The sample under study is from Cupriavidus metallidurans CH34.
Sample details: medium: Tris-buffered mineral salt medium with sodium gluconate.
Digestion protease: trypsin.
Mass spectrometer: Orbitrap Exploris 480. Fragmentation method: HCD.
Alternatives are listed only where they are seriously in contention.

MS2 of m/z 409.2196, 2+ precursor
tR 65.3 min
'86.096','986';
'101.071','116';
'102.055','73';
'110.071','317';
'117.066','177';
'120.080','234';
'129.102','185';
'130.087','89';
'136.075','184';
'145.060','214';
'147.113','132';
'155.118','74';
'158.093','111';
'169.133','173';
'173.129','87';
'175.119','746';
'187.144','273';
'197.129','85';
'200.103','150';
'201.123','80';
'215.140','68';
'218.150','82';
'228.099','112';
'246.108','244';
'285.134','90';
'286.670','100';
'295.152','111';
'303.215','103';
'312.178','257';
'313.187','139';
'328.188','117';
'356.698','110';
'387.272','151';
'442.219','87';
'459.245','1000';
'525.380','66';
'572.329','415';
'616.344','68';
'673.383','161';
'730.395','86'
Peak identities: 175.119 [y1+] | 312.178 [y2+] | 459.245 [y3+] | 572.329 [y4+] | 286.670 [y4++] | 673.383 [y5+] | 730.395 [y6+] | 145.060 [b2+] | 246.108 [b3+] | 158.093 [y1-NH3+] | 295.152 [y2-NH3+] | 442.219 [y3-NH3+] | 328.188 [y5-H2O++] | 356.698 [y6-H2O++] | 228.099 [b3-H2O+] | 117.066 [a2+] | 187.144 [int TI-CO] | 197.129 [int TI-H2O] | 215.140 [int TI] | 285.134 [int FH] | 86.096 [imm. L/I] | 110.071 [imm. H] | 120.080 [imm. F]
Proposed peptides:
#1 SGTIFHR - 99%
Modified residues: none | Formula: C36H56N12O10 | Precursor mass error: +0.5 ppm | Share of listed intensity explained: 76% | Bonds covered: 6 of 6 | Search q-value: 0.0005 | Source protein: Peptidyl-prolyl cis-trans isomerase (ppiA, Q1LPF7) | Position in protein: 76-82 | Protein's organism: Cupriavidus metallidurans | Observed mass: 816.425 Da | Order not shown by the fragments: none